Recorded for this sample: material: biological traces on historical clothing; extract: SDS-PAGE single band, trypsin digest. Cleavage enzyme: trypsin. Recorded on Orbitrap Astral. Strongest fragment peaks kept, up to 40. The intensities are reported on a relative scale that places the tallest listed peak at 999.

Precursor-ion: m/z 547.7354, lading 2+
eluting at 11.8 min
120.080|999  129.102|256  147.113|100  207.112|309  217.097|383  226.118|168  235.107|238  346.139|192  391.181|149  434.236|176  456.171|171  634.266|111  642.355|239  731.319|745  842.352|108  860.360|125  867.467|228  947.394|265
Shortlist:
#1 FSEPDQDEK - 0.99
Chemical formula: C46H67N11O20
Theoretical neutral mass: 1093.4564 Da
Bond coverage: 6 of 8
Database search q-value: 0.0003
Peak identities:
120.080|999(imm F)  129.102|256(y1-H2O)  147.113|100(y1)  207.112|309(a2)  217.097|383(b2-H2O)  226.118|168(?)  235.107|238(b2)  346.139|192(b3-H2O)  391.181|149(y3)  434.236|176(?)  456.171|171(PDQD internal)  634.266|111(y5)  642.355|239(?)  731.319|745(y6)  842.352|108(y7-H2O)  860.360|125(y7)  867.467|228(?)  947.394|265(y8)